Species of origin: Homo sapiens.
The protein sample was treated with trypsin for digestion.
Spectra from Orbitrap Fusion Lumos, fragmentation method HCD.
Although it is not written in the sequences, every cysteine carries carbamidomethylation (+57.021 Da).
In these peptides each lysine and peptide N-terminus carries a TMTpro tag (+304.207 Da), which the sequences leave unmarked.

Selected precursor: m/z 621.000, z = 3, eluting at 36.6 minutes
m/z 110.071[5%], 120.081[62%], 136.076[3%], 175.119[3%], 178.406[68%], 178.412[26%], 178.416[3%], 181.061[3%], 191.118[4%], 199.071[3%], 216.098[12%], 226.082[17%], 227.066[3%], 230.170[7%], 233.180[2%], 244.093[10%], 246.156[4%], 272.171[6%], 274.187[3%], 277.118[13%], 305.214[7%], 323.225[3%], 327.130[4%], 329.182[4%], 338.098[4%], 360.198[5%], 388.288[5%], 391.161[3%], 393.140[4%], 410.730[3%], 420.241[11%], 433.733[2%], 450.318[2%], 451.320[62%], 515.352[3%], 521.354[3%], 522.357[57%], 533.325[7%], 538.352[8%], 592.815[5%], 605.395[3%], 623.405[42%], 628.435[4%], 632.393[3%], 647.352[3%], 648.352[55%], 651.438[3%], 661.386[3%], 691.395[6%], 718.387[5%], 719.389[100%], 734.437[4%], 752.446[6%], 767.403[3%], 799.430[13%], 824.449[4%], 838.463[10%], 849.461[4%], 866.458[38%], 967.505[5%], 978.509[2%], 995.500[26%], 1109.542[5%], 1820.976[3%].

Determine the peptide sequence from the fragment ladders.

Neutral precursor mass: 1859.978 Da, from m/z 621.000 at charge 3+.

y-ion ladder, read starting at the C-terminus, from H2O plus a proton (19.018):
y1 451.320: +432.302 = K(+304.21)
y2 522.357: +71.037 = A
y3 623.405: +101.048 = T
y4 752.446: +129.041 = E
What is left from the last y ion to MH+: 1108.54 = a stretch of undetermined residues

From the N-terminus, the b series, with one proton (1.007) as its origin:
b1 420.241: +419.234 = D with the terminal +304.21
b2 533.325: +113.084 = L/I
b3 648.352: +115.027 = D
b4 719.389: +71.037 = A
b5 866.458: +147.069 = F
b6 995.500: +129.042 = E
b7 1109.542: +114.042 = N

DLDAFENETAK matches; calculated mass 1859.976 Da. These steps cannot tell L from I.

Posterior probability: 99%
Fragment assignments: 120.081 (F immonium) | 216.098 (int(EN-CO)) | 226.082 (int(EN-H2O)) | 244.093 (int(EN)) | 277.118 (int(FE)) | 305.214 (cleaved tag) | 391.161 (int(FEN)) | 420.241 (b1) | 451.320 (y1) | 522.357 (y2) | 533.325 (b2) | 605.395 (y3-H2O) | 623.405 (y3) | 648.352 (b3) | 691.395 (a4) | 719.389 (b4) | 734.437 (y4-H2O) | 752.446 (y4) | 838.463 (a5) | 849.461 (y5-NH3) | 866.458 (b5) | 967.505 (a6) | 978.509 (y6-NH3) | 995.500 (b6) | 1109.542 (b7)